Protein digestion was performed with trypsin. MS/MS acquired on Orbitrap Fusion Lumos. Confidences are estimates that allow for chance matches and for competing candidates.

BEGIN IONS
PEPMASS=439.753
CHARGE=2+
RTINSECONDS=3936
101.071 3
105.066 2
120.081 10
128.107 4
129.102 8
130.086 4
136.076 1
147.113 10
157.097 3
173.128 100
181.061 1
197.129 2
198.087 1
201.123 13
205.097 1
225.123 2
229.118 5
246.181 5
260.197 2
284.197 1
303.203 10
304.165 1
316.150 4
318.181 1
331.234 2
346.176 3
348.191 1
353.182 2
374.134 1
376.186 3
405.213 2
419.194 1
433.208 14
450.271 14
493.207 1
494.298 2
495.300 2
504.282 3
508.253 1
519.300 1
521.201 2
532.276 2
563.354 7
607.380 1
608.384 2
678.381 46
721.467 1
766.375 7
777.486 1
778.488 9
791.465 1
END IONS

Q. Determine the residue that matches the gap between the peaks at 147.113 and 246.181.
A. The residue matching the gap of 99.068 is valine (V), residue mass 99.068.

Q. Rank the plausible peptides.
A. SIDIFGVK (99%)

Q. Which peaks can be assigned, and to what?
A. y(1) 147.11, y(2) 246.18, y(3) 303.20, y(4) 450.27, y(5) 563.35, y(6) 678.38, y(7) 791.47, b(2) 201.12, b(3) 316.15, y(1)-H2O 129.10, y(1)-NH3 130.09, a(2) 173.13, FG internal 205.10, ID internal 229.12, FGV internal 304.17, IFG internal 318.18, DIF internal 376.19, DIFG internal 433.21, F immonium 120.08
Probable second peptide in the scan: VGLLYALK (2+), giving b(2) 157.10, y(2) 260.20, y(3) 331.23, y(4) 494.30, y(5) 607.38, y(7) 777.49